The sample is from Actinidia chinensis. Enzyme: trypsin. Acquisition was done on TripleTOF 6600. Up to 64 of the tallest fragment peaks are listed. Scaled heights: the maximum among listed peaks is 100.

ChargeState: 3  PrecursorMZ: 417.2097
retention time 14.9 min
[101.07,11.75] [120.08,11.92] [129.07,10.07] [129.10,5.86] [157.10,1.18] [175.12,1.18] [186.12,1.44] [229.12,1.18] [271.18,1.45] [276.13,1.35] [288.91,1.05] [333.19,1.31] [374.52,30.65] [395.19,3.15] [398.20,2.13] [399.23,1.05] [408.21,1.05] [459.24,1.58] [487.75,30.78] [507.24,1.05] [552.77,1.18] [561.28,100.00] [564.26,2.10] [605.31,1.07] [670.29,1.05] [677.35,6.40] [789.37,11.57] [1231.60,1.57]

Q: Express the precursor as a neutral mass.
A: Subtract 1.00728 from the m/z and multiply the result by 3: 1248.607 Da.

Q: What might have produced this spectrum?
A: GAFGKPQGTC[+57.0215]AR, near certain

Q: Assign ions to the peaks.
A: 175.12 y1 +R, 507.24 y4 +TC[+57.0215]A, 564.26 y5 +G, 789.37 y7 +PQ, 395.19 y7 2+, 459.24 y8 2+ +K, 487.75 y9 2+ +G, 561.28 y10 2+ +F, 374.52 y10 3+, 398.20 y11 3+ +A, 129.07 b2 +GA, 276.13 b3 +F, 552.77 y10-NH3 2+, 101.07 a2, 186.12 internal-GK, 333.19 internal-FGK, 120.08 Imm-F